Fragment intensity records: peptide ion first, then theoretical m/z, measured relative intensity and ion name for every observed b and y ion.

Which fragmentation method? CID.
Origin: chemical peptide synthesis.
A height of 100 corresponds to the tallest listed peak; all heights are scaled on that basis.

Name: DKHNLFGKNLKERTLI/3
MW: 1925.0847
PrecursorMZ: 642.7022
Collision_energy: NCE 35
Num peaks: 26
244.129 7 b2
380.240 2 y6^2
381.188 2 b3
470.754 4 b8^2
493.803 9 y8^2
495.231 4 b4
502.335 7 y4
527.775 5 b9^2
557.851 4 y9^2
584.317 15 b10^2
608.315 9 b5
631.377 24 y5
648.365 2 b11^2
659.896 15 y11^2
716.438 27 y12^2
755.383 5 b6
759.472 25 y6
773.459 100 y13^2
790.936 2 b13^2
812.405 4 b7
841.989 93 y14^2
872.556 11 y7
898.002 4 b15^2
940.500 5 b8
986.599 9 y8
1171.716 2 y10

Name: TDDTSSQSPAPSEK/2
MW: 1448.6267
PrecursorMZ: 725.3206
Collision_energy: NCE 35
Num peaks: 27
217.082 1 b2
276.155 5 y2
332.109 7 b3
363.187 4 y3
433.157 9 b4
460.240 60 y4
465.730 2 y9^2
520.189 14 b5
531.277 9 y5
559.770 3 y11^2
607.221 5 b6
617.283 10 y12^2
628.330 51 y6
674.797 5 y13^2
715.362 100 y7
735.279 5 b7
822.311 17 b8
843.421 14 y8
919.364 3 b9
930.453 32 y9
990.401 38 b10
1017.485 21 y10
1087.454 3 b11
1118.532 10 y11
1174.486 8 b12
1233.559 5 y12
1303.528 12 b13

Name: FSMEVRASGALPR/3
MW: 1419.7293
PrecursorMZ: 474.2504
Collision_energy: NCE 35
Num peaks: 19
235.108 19 b2
272.172 2 y2
366.148 2 b3
375.684 3 b6^2
385.256 2 y3
411.202 1 b7^2
414.246 8 y8^2
454.718 6 b8^2
456.293 7 y4
463.780 27 y9^2
495.191 4 b4
513.314 8 y5
518.748 3 b10^2
528.301 48 y10^2
575.290 2 b11^2
594.259 100 b5
600.346 1 y6
637.338 64 y12^2
671.383 2 y7

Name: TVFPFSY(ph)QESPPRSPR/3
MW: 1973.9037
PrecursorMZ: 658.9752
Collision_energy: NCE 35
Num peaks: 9
201.123 2 b2
348.192 4 b3
355.209 2 y6^2
592.313 100 b5
648.790 1 y10^2
692.306 2 y11^2
765.840 3 y12^2
814.367 68 y13^2
887.901 49 y14^2

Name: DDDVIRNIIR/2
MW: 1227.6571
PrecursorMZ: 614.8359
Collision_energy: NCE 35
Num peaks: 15
175.119 2 y1
231.061 2 b2
288.203 2 y2
346.088 7 b3
392.761 2 y6^2
401.287 2 y3
442.295 65 y7^2
445.157 3 b4
499.809 100 y8^2
515.330 7 y4
557.322 83 y9^2
714.342 3 b6
828.385 2 b7
941.469 7 b8
1054.553 16 b9

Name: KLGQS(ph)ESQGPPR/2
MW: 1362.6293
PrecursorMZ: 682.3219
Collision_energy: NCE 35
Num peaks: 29
242.186 40 b2
272.172 7 y2
299.208 9 b3
321.172 5 y6^2
369.224 62 y3
405.673 7 b7^2
426.246 99 y4
427.266 25 b4
469.192 2 y8^2
498.213 4 b9^2
533.222 9 y9^2
546.740 7 b10^2
554.305 45 y5
561.732 11 y10^2
594.265 9 b5
595.266 6 b11^2
618.274 59 y11^2
641.337 100 y6
723.307 14 b6
770.379 60 y7
810.339 13 b7
937.378 19 y8
938.398 43 b8
995.419 21 b9
1065.436 3 y9
1092.472 6 b10
1122.458 49 y10
1189.525 4 b11
1235.542 21 y11

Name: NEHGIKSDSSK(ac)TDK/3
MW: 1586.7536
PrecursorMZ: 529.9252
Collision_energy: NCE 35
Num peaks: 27
244.093 5 b2
262.140 2 y2
267.150 1 y4^2
340.180 2 b6^2
354.182 1 y6^2
363.187 12 y3
381.152 5 b3
383.696 3 b7^2
438.173 3 b4
441.209 18 b8^2
455.212 3 y8^2
484.725 1 b9^2
533.293 3 y4
551.257 11 b5
575.801 4 y10^2
604.312 54 y11^2
613.294 1 b11^2
620.325 8 y5
663.818 8 b12^2
672.841 100 y12^2
679.352 6 b6
707.357 25 y6
721.331 19 b13^2
737.363 4 y13^2
822.384 8 y7
909.416 12 y8
1037.511 1 y9